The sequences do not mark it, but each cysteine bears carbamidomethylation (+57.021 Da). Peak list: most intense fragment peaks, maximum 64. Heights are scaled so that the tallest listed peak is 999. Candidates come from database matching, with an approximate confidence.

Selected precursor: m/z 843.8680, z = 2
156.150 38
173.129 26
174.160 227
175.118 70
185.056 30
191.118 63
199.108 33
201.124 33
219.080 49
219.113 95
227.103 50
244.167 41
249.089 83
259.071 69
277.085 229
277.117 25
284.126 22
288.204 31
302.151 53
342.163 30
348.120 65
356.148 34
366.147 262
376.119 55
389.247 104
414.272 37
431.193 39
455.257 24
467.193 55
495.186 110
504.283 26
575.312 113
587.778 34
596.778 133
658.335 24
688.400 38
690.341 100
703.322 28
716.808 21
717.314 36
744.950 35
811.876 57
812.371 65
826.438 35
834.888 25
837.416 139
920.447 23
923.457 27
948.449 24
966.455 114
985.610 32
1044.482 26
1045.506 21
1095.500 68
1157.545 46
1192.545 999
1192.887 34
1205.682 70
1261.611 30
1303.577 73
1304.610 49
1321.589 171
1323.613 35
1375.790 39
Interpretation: FAM[Oxidation]EPEEFDADTLR - high, 99%
Molecular formula: C73H107N17O27S | Monoisotopic mass: 1685.7243 Da | Error: -1.7 ppm | Cleavages seen: 12 of 13 | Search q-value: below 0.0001 | Precursor neutral mass: 1685.721 Da | Order taken from the database: F1-A2
Explained peaks:
m/z 175.118: y1
m/z 288.204: y2
m/z 389.247: y3
m/z 504.283: y4
m/z 575.312: y5
m/z 690.341: y6
m/z 837.416: y7
m/z 966.455: y8
m/z 1095.500: y9
m/z 1192.545: y10
m/z 596.778: y10^2
m/z 1321.589: y11
m/z 219.113: b2
m/z 366.147: b3
m/z 495.186: b4
m/z 948.449: y8-H2O
m/z 587.778: y10-H2O^2
m/z 1303.577: y11-H2O
m/z 302.151: b3-CH4SO
m/z 431.193: b4-CH4SO
m/z 191.118: a2
m/z 467.193: a4
m/z 199.108: int(EP-CO)
m/z 219.080: int(AM[Oxidation])
m/z 227.103: int(EP)
m/z 249.089: int(M[Oxidation]E-CO)
m/z 277.085: int(M[Oxidation]E)
m/z 277.117: int(EF)
m/z 348.120: int(AM[Oxidation]E)
m/z 356.148: int(EPE)

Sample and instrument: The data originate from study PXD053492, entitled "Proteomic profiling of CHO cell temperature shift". Sample organism: Cricetulus griseus. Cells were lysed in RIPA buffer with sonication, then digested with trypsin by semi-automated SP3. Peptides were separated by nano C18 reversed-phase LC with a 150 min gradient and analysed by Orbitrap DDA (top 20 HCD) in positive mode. Sample conditions: strain: CHO-K1 (monoclonal antibody producing); material: cells; medium: SFM-II; treatment: temperature shift to 31 °C. The peptides result from digestion with trypsin. Fragmentation by HCD; spectra measured on Orbitrap Eclipse.